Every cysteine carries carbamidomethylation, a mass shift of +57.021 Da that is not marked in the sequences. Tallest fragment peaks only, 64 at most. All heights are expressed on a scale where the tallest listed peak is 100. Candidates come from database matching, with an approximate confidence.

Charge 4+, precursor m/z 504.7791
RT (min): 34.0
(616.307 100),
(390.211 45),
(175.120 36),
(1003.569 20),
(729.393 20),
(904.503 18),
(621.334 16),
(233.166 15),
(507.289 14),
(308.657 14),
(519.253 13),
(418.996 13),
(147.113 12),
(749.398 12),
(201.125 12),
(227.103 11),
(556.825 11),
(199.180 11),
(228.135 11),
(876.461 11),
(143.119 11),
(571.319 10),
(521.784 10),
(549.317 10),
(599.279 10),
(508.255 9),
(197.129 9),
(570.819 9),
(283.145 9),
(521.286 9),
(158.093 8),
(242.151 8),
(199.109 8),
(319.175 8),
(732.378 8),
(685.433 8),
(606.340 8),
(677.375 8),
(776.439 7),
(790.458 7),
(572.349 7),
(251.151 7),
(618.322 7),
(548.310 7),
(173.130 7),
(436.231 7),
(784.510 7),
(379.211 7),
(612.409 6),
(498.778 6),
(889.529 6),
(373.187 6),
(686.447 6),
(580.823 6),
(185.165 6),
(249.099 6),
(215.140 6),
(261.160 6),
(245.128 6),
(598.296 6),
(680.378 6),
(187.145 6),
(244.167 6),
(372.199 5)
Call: VGLQHLQLNHFIPEAGSR (firm, 99%)
Chemical formula: C90H142N28O25
Monoisotopic mass: 2015.0701 Da
Error: +8.5 ppm
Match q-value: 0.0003
From protein: Collagen type VI alpha 3 chain (COL6A3, A0A286XZP1)
Position in protein: 1080-1097
Organism: Cavia porcellus
Neutral mass: 2015.087 Da
Annotation: y1 = 175.12 | y3 = 319.18 | y4 = 390.21 | y5 = 519.25 | y6 = 616.31 | y6++ = 308.66 | y7 = 729.39 | y8 = 876.46 | b7 = 776.44 | b8 = 889.53 | b9 = 1003.57 | b10++ = 570.82 | y1-NH3 = 158.09 | y2-NH3 = 245.13 | y4-H2O = 372.20 | y4-NH3 = 373.19 | y6-H2O = 598.30 | y6-NH3 = 599.28 | PE-CO internal = 199.11 | PE internal = 227.10 | LN internal = 228.14 | FI-CO internal = 233.17 | LQ internal = 242.15 | HL internal = 251.15 | FI internal = 261.16 | LQH internal = 379.21 | GLQH internal = 436.23 | b10++ isotope = 571.32

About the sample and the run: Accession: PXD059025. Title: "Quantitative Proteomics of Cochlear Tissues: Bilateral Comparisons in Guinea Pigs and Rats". Species listed for the study: Rattus norvegicus and Cavia porcellus. Sample details: run type: fraction series; material: cochlea (whole tissue); health: healthy; extract: SDS-PAGE in-gel trypsin digest; fraction: gel slice 2. Protease for the digest: trypsin. The measurements used Q Exactive as the mass spectrometer and HCD for fragmentation.